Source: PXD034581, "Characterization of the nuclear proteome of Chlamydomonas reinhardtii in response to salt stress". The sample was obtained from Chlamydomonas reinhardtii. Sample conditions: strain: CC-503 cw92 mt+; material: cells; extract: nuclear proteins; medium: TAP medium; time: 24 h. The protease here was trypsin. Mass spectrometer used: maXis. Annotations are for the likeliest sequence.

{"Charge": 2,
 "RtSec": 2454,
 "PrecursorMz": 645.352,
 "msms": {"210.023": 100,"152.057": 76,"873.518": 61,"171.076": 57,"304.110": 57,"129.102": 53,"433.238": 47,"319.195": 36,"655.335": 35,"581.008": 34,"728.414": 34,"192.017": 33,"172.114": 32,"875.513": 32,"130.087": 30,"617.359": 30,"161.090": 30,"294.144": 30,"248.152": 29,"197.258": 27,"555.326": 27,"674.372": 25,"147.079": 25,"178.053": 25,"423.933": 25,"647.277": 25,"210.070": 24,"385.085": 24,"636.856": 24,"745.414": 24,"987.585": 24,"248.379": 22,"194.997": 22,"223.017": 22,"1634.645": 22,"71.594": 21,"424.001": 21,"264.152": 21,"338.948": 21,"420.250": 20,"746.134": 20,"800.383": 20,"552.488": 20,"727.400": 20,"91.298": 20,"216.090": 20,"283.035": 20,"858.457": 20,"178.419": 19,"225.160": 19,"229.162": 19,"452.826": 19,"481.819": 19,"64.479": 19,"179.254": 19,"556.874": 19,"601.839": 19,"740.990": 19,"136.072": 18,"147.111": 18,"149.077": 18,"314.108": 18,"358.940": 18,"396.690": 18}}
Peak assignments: 147.111 [y1 +K], 319.195 [y3 +AT], 433.238 [y4 +N], 617.359 [y6 +AL], 745.414 [y7 +Q], 873.518 [y8 +K], 601.839 [y11^2 +TDL], 304.110 [b3 +STD], 129.102 [y1-H2O], 130.087 [y1-NH3], 727.400 [y7-H2O], 171.076 [b2-H2O], 655.335 [b6-H2O], 161.090 [a2]
Rank 1: STDLKQALNATK, 99%
Calculated mass: 1288.6987 Da
Explained intensity: 29%
Bond coverage: 8 of 11
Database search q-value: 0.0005
Species: Chlamydomonas reinhardtii
Observed mass: 1288.689 Da
Residues the ladder does not order: T2-D3, A7-L8, A10-T11